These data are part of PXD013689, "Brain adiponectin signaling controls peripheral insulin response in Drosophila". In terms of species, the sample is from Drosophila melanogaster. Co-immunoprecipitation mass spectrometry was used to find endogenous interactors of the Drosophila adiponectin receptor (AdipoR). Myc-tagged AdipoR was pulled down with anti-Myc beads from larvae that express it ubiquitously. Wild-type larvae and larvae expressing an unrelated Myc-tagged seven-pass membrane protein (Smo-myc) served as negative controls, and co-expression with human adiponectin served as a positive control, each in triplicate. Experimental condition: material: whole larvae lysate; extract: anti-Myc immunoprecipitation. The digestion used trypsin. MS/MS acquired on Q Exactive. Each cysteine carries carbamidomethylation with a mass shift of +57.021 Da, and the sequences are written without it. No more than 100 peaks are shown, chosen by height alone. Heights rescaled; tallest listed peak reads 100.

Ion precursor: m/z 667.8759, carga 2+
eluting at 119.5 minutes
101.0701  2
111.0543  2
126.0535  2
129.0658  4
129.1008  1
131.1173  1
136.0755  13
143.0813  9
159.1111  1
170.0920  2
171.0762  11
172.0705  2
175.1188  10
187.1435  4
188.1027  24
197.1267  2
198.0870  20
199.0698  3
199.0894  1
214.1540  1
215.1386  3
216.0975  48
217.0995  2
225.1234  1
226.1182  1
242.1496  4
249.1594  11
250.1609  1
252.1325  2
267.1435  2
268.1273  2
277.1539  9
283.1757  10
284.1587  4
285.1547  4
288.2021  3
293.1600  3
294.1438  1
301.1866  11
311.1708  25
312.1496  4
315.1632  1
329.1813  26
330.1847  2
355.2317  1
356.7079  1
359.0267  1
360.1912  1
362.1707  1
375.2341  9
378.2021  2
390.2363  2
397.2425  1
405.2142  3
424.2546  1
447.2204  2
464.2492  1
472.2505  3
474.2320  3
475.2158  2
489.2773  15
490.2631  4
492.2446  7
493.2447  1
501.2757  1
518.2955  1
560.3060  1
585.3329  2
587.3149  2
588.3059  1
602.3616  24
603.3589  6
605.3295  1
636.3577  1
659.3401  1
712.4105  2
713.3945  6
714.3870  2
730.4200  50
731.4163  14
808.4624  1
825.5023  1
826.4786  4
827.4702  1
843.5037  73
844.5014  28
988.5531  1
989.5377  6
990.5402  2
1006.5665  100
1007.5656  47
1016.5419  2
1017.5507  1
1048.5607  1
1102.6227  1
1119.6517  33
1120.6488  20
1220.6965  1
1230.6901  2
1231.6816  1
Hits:
1. AGSLYRWRAVR (70%)
What each peak is: 175.1188 (y1) | 843.5037 (y6) | 1006.5665 (y7) | 1119.6517 (y8) | 129.0658 (b2) | 216.0975 (b3) | 329.1813 (b4) | 492.2446 (b5) | 826.4786 (y6-NH3) | 989.5377 (y7-NH3) | 1102.6227 (y8-NH3) | 111.0543 (b2-H2O) | 198.0870 (b3-H2O) | 311.1708 (b4-H2O) | 474.2320 (b5-H2O) | 101.0701 (a2) | 188.1027 (a3) | 301.1866 (a4) | 464.2492 (a5) | 249.1594 (internal LY-CO) | 277.1539 (internal LY) | 136.0755 (Imm-Y) | 199.0894 (b3-H2O iso1) | 217.0995 (b3 iso1) | 250.1609 (internal LY-CO iso1) | 330.1847 (b4 iso1) | 493.2447 (b5 iso1) | 844.5014 (y6 iso1) | 990.5402 (y7-NH3 iso1) | 1007.5656 (y7 iso1) | 1120.6488 (y8 iso1)